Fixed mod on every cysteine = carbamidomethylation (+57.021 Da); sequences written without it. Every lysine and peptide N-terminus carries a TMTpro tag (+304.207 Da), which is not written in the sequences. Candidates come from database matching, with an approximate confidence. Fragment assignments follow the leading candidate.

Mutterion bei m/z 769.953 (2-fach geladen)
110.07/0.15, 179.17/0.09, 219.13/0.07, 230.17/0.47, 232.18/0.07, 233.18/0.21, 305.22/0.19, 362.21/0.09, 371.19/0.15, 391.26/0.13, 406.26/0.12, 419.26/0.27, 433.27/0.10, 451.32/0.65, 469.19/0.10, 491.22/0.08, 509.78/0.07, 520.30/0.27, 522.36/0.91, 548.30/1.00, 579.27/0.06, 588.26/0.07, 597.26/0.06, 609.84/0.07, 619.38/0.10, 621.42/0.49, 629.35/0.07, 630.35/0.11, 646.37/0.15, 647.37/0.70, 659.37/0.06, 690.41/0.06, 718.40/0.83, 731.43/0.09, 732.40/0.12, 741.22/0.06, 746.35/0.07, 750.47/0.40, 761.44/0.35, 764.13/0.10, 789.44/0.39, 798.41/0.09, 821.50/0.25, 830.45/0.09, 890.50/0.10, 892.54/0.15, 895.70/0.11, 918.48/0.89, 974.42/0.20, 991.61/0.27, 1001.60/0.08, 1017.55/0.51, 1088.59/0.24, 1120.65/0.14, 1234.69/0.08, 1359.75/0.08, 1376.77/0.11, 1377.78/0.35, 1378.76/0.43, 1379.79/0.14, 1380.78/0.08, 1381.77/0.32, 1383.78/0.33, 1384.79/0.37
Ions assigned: y1 451.32 | y2 522.36 | y3 621.42 | y4 750.47 | y5 821.50 | y6 892.54 | y7 991.61 | y8 1120.65 | b1 419.26 | b2 548.30 | b3 647.37 | b4 718.40 | b5 789.44 | b6 918.48 | b7 1017.55 | b8 1088.59 | b3-H2O 629.35 | b3-NH3 630.35 | a1 391.26 | a2 520.30 | a3 619.38 | a4 690.41 | p-NH3++ 761.44 | internal EVAA 371.19 | whole tag 305.22
Possible peptides:
1. NEVAAEVAK - 0.99
Elemental formula: C55[13C]14H117N13[15N]4O21 | Monoisotopic mass: 1537.8961 Da | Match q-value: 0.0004 | Organism: Homo sapiens | Residues whose order the peaks leave open: none

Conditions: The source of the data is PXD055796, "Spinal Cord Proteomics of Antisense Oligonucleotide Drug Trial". Sample: Homo sapiens. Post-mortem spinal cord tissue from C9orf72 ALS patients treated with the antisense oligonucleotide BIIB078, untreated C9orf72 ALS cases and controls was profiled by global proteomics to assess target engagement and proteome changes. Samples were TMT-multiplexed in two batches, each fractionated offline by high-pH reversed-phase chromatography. Conditions of this sample: run type: fraction series; material: spinal cord tissue; extract: high-pH reversed-phase peptide fraction; fraction: 62. The proteins had been digested by trypsin. Spectra were recorded on Orbitrap Astral using HCD fragmentation.